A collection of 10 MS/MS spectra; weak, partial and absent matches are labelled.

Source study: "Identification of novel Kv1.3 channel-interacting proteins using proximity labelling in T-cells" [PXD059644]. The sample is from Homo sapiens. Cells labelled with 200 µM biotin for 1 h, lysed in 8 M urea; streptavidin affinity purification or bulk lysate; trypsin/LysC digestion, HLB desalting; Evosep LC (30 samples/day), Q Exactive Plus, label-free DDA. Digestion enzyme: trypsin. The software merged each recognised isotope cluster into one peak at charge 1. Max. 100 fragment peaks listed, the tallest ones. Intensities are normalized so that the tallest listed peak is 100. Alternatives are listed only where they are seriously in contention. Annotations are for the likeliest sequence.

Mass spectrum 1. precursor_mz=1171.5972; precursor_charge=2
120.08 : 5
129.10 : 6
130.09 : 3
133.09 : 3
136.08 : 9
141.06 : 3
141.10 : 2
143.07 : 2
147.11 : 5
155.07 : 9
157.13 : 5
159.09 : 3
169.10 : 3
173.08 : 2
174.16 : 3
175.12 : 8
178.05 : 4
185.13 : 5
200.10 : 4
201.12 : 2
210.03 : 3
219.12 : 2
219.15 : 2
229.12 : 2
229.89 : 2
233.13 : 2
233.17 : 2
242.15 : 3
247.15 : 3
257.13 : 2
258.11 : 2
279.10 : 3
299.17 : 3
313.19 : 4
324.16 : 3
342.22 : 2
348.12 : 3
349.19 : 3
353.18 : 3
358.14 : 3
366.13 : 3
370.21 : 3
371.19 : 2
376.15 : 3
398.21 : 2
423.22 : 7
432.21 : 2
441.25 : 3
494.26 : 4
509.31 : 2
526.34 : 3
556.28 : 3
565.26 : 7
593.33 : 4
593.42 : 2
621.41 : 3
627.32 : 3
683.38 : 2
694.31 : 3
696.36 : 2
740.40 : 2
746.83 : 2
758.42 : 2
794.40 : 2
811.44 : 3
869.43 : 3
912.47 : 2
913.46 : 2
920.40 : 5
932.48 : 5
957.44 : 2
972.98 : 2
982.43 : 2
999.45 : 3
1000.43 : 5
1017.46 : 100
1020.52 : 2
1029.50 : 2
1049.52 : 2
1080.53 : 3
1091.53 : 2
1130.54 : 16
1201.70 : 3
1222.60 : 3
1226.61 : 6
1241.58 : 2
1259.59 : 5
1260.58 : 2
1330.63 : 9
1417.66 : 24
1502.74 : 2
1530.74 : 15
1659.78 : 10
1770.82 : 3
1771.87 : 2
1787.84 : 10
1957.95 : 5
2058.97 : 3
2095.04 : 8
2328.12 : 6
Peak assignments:
y1	147.11
y8	913.46
y11	1226.61
y13	1502.74
y19	2095.04
b2	247.15
b4	441.25
b7	740.40
y1-H2O	129.10
y1-NH3	130.09
y10-H2O^2	556.28
a2	219.15
immonium F	120.08
Best hit: VFPPEVAVFEPSEAEISHTQK picked at isotope +1 (65%) or other (35%)

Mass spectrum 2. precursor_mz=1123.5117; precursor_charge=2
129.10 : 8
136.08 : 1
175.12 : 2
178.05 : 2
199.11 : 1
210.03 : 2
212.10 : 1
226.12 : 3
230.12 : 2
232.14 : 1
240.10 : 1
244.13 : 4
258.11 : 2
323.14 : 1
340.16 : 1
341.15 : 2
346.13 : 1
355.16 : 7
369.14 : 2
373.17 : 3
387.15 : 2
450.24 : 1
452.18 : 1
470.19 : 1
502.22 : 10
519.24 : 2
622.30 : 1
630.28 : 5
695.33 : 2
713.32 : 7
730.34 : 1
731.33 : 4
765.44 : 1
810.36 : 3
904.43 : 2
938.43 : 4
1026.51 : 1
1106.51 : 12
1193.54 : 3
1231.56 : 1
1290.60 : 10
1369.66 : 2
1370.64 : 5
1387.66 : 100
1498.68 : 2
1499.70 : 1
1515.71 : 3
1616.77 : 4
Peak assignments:
y1	175.12
y2	232.14
y6	622.30
y8	810.36
y10	938.43
y12	1106.51
y13	1193.54
y14	1290.60
y15	1387.66
y16	1515.71
y17	1616.77
b2	244.13
b3	373.17
b4	502.22
b5	630.28
b6	731.33
y15-H2O	1369.66
y15-NH3	1370.64
y16-NH3	1498.68
b2-H2O	226.12
b3-H2O	355.16
b6-H2O	713.32
a1	129.10
QT-H2O internal	212.10
QT internal	230.12
EQ-H2O internal	240.10
EQ internal	258.11
SEE internal	346.13
EEQ-H2O internal	369.14
EEQ internal	387.15
PPSPA internal	450.24
Best hit: [+57.0215]-VSEEQTQPPSPAGAGMSTAMGR (70%) or other (30%)

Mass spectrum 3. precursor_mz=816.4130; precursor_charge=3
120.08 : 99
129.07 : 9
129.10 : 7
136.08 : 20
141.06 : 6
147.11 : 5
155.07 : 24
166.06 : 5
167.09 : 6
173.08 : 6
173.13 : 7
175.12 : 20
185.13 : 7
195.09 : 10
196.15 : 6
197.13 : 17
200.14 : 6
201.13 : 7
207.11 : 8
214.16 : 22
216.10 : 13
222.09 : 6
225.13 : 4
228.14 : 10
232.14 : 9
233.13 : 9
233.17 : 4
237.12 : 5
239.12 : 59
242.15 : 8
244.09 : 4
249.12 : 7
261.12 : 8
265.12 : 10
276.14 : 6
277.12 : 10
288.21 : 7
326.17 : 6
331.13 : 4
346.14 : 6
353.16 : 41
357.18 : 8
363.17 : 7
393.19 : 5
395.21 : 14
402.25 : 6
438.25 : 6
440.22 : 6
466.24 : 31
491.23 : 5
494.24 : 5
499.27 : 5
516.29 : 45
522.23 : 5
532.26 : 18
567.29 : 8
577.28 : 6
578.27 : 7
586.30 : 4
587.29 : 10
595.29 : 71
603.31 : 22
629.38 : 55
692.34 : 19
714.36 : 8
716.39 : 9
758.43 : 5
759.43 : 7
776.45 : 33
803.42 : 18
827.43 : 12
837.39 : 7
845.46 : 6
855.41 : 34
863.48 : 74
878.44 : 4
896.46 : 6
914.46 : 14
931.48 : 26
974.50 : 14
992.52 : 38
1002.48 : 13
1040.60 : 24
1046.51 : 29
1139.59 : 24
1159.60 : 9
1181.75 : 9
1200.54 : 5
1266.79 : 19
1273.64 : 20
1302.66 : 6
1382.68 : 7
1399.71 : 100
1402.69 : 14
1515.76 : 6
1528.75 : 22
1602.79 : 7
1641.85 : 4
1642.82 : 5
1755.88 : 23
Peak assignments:
y1	175.12
y2	232.14
y3	395.21
y4	532.26
y5	603.31
y6	716.39
y7	803.42
y8	931.48
y8^2	466.24
y9	1046.51
y10	1159.60
y11	1273.64
y12	1402.69
y13	1515.76
y14	1602.79
b2	242.15
b7	845.46
y8-NH3	914.46
b2-NH3	225.13
b3-NH3	326.17
b4-NH3	440.22
b5-H2O	586.30
b5-NH3	587.29
b6-H2O	714.36
a2	214.16
IEN internal	357.18
TNF internal	363.17
TNFQ internal	491.23
immonium F	120.08
immonium Y	136.08
Best hit: QITNFQLSIENLDQSLAHYGR (99%)
Matched intensity: 31%
Bonds covered: 15 of 20
Order not fixed by the main ion series: Q1-I2, T3-L7

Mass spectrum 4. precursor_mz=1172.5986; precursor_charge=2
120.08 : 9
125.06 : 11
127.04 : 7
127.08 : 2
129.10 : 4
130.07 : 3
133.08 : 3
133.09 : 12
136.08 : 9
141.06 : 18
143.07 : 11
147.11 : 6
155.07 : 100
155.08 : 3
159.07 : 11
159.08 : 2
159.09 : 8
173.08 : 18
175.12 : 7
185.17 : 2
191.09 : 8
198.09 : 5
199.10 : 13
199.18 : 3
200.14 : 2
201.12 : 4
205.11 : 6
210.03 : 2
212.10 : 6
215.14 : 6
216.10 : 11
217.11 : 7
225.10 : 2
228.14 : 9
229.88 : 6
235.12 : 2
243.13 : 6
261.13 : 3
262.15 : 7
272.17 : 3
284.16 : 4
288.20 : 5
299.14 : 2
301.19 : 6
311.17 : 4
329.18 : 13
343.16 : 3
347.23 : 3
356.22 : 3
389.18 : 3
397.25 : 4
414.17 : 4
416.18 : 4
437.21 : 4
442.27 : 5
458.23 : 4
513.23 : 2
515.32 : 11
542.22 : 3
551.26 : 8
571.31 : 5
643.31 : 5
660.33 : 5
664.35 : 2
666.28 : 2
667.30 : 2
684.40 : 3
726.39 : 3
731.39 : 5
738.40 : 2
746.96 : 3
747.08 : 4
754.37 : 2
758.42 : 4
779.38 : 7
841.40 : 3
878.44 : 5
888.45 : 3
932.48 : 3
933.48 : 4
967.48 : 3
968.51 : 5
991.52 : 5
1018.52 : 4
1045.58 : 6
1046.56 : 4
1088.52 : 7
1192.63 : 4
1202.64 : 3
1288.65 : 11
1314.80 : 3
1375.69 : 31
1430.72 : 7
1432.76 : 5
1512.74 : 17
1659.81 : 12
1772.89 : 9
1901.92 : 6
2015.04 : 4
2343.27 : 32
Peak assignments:
y1	175.12
y2	288.20
y5	660.33
y7	888.45
y9	1088.52
y11	1288.65
y12	1375.69
y13	1512.74
y14	1659.81
y15	1772.89
y16	1901.92
y17	2015.04
b3	216.10
b4	329.18
b5	442.27
b6	571.31
b7	684.40
y5-NH3	643.31
y15-NH3^2	878.44
b3-H2O	198.09
b4-H2O	311.17
a4	301.19
VEN internal	343.16
IIE internal	356.22
immonium F	120.08
Best hit: GSAIIELFHSSIAEVENEELR picked at isotope +1 (99%)
Matched intensity: 27%
Bonds covered: 13 of 20
Order not fixed by the main ion series: G1-A3, S11-I12, A13-E14, V15-E16, N17-E19

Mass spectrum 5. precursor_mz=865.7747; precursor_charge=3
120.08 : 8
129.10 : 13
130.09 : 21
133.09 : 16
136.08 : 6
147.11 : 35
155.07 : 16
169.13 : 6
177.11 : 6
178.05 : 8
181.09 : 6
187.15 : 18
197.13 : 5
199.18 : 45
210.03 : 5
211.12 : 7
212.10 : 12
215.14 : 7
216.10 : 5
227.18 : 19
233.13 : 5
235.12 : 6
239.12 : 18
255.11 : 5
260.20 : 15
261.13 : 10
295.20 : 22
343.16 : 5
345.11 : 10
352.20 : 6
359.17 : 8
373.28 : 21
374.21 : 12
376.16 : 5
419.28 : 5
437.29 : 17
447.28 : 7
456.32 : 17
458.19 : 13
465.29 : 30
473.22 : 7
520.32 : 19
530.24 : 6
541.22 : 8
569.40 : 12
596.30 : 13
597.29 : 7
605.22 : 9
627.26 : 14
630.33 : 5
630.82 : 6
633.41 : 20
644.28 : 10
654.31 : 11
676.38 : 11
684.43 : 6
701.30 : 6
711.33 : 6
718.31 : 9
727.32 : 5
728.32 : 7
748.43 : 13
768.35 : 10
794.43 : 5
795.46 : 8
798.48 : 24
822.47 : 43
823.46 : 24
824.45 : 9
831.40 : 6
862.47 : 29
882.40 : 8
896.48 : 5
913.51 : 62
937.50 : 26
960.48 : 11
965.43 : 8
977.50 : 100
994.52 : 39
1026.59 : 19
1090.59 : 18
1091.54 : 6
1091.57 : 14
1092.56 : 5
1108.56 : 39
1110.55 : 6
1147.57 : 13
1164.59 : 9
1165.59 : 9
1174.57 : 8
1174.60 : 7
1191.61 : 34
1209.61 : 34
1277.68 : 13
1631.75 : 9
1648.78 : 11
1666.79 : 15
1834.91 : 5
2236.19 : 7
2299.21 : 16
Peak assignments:
y1	147.11
y2	260.20
y3	373.28
y3^2	187.15
b3^2	155.07
b10^2	597.29
b11^2	654.31
b14	1648.78
y1-H2O	129.10
y1-NH3	130.09
b14-NH3	1631.75
Best hit: NGHKVTC[+57.0215]LPWNDEPLAAETSLLK picked at isotope +2 (25%) or MENYNIFNEYILKQVATTYIK (10%) or other (65%)
Different peptides fit this precursor.

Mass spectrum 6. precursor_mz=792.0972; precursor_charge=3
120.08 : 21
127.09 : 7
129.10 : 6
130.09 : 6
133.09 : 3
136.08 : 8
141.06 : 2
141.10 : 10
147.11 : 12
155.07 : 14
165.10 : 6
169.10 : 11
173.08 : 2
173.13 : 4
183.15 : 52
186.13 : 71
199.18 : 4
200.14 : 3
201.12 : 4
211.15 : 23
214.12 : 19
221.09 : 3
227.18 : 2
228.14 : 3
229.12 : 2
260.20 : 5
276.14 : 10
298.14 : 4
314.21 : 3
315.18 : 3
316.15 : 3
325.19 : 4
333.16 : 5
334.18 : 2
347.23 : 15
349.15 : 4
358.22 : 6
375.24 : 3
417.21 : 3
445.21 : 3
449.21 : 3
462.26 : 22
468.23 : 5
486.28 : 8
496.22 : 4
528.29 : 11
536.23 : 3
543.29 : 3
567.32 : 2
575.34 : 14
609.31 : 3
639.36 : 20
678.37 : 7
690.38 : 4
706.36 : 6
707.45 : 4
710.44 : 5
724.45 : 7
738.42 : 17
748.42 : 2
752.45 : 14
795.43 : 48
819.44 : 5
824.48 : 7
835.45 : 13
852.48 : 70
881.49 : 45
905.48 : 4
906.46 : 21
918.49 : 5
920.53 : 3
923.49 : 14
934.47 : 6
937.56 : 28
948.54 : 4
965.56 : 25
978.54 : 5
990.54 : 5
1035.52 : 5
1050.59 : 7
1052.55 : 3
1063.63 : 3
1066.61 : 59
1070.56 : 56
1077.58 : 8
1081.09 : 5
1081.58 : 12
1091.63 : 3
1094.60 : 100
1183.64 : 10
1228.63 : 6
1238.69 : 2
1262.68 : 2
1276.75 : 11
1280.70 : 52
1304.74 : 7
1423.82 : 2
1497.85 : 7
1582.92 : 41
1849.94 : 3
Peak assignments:
y1	147.11
y2	260.20
y3	347.23
y4	462.26
y5	575.34
y7	795.43
y8	923.49
y9	1070.56
y10	1183.64
y11	1280.70
y19^2	1081.09
b2	214.12
b5	528.29
b8	852.48
b9	965.56
b10	1094.60
b12	1304.74
y1-H2O	129.10
y1-NH3	130.09
y8-H2O	905.48
y8-NH3	906.46
y9-H2O	1052.55
y11-H2O	1262.68
b8-NH3	835.45
b9-NH3	948.54
b10-NH3	1077.58
a2	186.13
a8	824.48
a9	937.56
a10	1066.61
a12	1276.75
SL-CO internal	173.13
PI-CO internal	183.15
IN-CO internal	200.14
SL internal	201.12
PI internal	211.15
GY internal	221.09
IN internal	228.14
ID internal	229.12
FQ internal	276.14
IDS-H2O internal	298.14
GTR internal	315.18
IDS internal	316.15
PIN internal	325.19
FQG internal	333.16
GYI internal	334.18
QGY internal	349.15
PIF internal	358.22
GYID internal	449.21
PIFQ internal	486.28
FQGY internal	496.22
PIFQG internal	543.29
PINLE internal	567.32
PIFQGY internal	706.36
immonium F	120.08
immonium Y	136.08
Best hit: NVGTRPINLEPIFQGYIDSLK (99%)
Matched intensity: 74%
Bonds covered: 14 of 20
Peptide ends: one end was not made by the enzyme
Order not fixed by the main ion series: N1-V2, G3-R5, P6-N8, G15-Y16

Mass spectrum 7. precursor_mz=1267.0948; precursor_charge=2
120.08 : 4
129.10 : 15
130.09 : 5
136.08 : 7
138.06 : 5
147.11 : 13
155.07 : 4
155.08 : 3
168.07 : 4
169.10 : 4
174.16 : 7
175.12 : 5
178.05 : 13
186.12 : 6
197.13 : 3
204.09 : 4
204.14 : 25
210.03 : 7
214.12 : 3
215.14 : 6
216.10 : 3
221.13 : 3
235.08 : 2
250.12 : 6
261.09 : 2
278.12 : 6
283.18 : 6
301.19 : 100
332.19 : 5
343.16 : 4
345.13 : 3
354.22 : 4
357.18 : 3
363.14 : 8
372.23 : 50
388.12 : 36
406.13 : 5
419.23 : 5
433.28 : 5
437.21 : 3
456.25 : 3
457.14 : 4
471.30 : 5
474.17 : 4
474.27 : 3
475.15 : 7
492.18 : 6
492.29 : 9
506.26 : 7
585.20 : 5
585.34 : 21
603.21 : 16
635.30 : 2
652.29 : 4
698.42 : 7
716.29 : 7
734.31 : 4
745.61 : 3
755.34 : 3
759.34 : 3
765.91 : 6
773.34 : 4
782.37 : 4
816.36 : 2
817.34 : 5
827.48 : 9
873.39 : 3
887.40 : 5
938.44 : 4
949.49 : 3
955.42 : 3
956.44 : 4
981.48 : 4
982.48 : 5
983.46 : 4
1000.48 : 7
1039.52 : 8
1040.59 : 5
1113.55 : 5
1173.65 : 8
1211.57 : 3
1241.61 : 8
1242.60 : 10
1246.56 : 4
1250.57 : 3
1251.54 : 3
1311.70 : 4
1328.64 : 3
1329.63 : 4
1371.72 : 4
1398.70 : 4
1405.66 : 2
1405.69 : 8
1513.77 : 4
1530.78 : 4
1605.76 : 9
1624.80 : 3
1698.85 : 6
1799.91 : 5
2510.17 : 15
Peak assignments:
y1	147.11
y2	204.14
y3	301.19
y4	372.23
y5	471.30
y6	585.34
y7	698.42
y8	827.48
y10	1040.59
y13	1311.70
y14	1398.70
y15	1513.77
y17	1698.85
y18	1799.91
b3	406.13
b6	734.31
y1-H2O	129.10
y1-NH3	130.09
y2-H2O	186.12
y3-H2O	283.18
y4-H2O	354.22
y16-NH3	1624.80
b3-H2O	388.12
b4-H2O	475.15
b5-H2O	603.21
b6-H2O	716.29
b7-H2O	817.34
b9-CH4SO	956.44
PG internal	155.08
AP internal	169.10
LT-H2O internal	197.13
VN internal	214.12
LT internal	215.14
SQ internal	216.10
M[+15.9949]S internal	235.08
NVE internal	343.16
M[+15.9949]SQ-H2O internal	345.13
M[+15.9949]SQ internal	363.14
NVEI internal	456.25
EM[+15.9949]SQ internal	492.18
Best hit: EEM[+15.9949]SQLTGQN[+0.9840]SGDVNVEINVAPGK (95%)
Matched intensity: 59%
Bonds covered: 15 of 23
Order not fixed by the main ion series: E1-M3, S4-L6, G8-Q9, G12-V14, N15-V16

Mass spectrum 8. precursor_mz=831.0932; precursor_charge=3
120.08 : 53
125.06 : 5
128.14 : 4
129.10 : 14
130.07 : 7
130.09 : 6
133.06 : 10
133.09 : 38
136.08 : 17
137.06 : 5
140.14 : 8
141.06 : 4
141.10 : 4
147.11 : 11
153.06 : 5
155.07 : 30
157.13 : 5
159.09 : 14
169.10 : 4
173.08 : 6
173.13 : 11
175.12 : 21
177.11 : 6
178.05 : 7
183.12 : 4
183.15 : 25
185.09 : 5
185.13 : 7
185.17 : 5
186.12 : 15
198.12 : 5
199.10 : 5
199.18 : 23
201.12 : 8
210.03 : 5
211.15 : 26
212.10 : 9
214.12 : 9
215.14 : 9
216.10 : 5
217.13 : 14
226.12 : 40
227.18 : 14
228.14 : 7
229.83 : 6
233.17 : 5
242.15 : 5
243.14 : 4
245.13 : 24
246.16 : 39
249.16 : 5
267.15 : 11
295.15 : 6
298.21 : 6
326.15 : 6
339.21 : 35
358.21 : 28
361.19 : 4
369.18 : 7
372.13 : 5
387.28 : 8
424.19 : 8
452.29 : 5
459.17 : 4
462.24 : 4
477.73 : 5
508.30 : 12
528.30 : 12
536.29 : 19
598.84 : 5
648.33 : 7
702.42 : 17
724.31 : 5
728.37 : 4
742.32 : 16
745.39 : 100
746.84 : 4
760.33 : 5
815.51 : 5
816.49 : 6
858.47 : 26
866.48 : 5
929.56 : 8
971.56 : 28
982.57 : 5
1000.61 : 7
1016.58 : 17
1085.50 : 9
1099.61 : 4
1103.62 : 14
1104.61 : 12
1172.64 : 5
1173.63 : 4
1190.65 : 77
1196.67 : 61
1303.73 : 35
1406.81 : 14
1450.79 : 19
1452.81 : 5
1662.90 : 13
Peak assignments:
y1	175.12
y2	246.16
y3	361.19
y6	648.33
y7	745.39
y8	858.47
y9	971.56
y10	1099.61
y11	1196.67
y11^2	598.84
y13	1406.81
y16^2	866.48
b2	212.10
b3	372.13
b4	459.17
b7	760.33
y7-NH3	728.37
b7-H2O	742.32
PPM internal	326.15
LPQ internal	339.21
LPQL internal	452.29
PPMPL internal	536.29
Best hit: PNC[+57.0215]STLSPPMPLPQLLPSVTDAR (99%)
Matched intensity: 31%
Bonds covered: 14 of 22
Order not fixed by the main ion series: P1-N2, T5-S7, P8-M10, P11-L12, S18-T20

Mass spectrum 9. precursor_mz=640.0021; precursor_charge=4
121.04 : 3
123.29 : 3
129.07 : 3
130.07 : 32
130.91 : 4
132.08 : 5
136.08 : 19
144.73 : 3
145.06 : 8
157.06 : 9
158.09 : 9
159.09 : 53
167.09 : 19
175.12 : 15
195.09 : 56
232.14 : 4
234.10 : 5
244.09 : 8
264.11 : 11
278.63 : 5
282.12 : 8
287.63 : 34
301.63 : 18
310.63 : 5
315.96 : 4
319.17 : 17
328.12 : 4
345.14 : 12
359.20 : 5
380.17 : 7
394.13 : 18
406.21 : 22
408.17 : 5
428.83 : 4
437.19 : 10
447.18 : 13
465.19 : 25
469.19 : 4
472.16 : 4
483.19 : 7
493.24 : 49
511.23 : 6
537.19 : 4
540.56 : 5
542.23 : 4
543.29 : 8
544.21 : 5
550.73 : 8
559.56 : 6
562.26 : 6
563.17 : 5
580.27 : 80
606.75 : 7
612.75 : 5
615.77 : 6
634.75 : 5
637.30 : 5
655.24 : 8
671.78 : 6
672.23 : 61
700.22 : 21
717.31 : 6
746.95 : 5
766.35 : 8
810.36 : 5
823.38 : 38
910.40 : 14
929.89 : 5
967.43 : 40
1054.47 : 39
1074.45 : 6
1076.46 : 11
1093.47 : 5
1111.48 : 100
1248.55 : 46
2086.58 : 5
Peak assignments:
y1	175.12
y2	232.14
y3	319.17
y4	406.21
y5	493.24
y6	580.27
y7	766.35
y8	823.38
y9	910.40
y10	967.43
y11	1054.47
y12	1111.48
y13	1248.55
y15^2	717.31
b2	195.09
b3	282.12
b6	563.17
b7	700.22
b8^2	394.13
b13^2	655.24
b23^3	746.95
y1-NH3	158.09
y6-H2O	562.26
y12-H2O	1093.47
y13-H2O^2	615.77
b3-H2O	264.11
b5-H3PO4	408.17
b6-H3PO4	465.19
b7-H3PO4^2	301.63
b8-H3PO4^2	345.14
b10-H2O^2	472.16
b12-H3PO4^2	542.23
a2	167.09
a7	672.23
GS internal	145.06
GQHG internal	380.17
immonium Y	136.08
immonium W	159.09
Best hit: HGSGS[+79.9663]GHSSSYGQHGSGSGWSSSSGR (75%) or HGS[+79.9663]GSGHSSSYGQHGSGSGWSSSSGR (15%)
Too few site-determining ions to place the modification firmly.

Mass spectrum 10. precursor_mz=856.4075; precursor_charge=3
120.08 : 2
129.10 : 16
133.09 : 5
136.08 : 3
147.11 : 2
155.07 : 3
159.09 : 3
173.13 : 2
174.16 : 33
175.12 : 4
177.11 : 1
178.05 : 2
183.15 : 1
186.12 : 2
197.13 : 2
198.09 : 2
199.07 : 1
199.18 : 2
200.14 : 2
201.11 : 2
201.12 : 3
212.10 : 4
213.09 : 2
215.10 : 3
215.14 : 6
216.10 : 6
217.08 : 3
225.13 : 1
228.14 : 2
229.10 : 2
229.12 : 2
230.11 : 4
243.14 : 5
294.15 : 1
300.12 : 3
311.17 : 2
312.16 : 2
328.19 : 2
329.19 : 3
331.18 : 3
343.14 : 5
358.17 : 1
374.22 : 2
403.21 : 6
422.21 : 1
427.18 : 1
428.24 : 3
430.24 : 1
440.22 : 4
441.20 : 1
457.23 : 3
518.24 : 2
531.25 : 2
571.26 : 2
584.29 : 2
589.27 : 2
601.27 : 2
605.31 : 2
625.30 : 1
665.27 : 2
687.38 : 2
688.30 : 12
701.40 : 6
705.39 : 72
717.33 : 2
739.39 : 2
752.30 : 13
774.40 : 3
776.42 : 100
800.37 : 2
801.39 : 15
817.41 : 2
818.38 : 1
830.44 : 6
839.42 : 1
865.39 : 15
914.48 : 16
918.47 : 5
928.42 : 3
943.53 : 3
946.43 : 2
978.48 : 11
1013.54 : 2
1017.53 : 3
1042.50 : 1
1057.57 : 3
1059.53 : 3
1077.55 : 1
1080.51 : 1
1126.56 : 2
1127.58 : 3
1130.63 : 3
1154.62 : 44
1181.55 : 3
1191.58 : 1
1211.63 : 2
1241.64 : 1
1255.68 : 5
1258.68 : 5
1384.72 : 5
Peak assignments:
y1	175.12
y3	403.21
y4	518.24
y5	665.27
y6	752.30
y7	865.39
y8	978.48
y9	1077.55
y10	1191.58
b2	243.14
b5	589.27
b6	717.33
b7	818.38
b8	946.43
b9	1059.53
y5-CH4SO	601.27
y7-CH4SO	801.39
y8-CH4SO	914.48
b2-H2O	225.13
b3-H2O	312.16
b4-H2O	440.22
b4-NH3	441.20
b5-H2O	571.26
b7-H2O	800.37
b8-H2O	928.42
b9-NH3	1042.50
a2	215.14
Best hit: ELSQMQTQISETNVILSM[+15.9949]DNNR (99%)
Matched intensity: 22%
Bonds covered: 15 of 21
Peptide ends: one end was not made by the enzyme
Order not fixed by the main ion series: E1-L2, S3-M5, S10-T12